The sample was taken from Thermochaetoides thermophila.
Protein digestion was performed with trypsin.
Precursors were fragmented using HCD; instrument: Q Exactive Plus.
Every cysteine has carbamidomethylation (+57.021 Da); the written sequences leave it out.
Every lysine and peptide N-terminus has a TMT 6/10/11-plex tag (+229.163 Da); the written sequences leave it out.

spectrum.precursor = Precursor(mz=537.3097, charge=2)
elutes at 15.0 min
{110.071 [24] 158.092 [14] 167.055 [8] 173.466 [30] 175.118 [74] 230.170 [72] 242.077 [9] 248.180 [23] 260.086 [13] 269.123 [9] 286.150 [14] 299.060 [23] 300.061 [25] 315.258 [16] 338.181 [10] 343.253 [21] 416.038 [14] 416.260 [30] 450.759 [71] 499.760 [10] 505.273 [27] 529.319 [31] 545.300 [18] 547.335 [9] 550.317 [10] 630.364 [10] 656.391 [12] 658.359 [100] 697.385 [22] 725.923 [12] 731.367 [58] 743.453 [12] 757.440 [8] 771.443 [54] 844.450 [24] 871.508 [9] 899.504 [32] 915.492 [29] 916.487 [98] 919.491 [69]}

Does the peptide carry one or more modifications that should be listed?
Negative.

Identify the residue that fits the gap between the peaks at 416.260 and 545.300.
The step is 129.040; glutamate (E) has residue mass 129.043 and matches it.

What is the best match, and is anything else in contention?
IGEELQR [98%]

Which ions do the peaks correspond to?
  175.118 y1
  416.260 y3
  545.300 y4
  731.367 y6
  343.253 b1
  529.319 b3
  658.359 b4
  771.443 b5
  899.504 b6
  158.092 y1-17
  286.150 y2-17
  315.258 a1
  630.364 a4
  743.453 a5
  871.508 a6
  230.170 intact tag

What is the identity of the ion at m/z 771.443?
Identity of m/z 771.443: b5 - the first 5 residues (IGEEL), charge 1+.

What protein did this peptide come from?
ARID domain-containing protein (CTHT_0020070, G0S385, Chaetomium thermophilum), residues 768 to 774.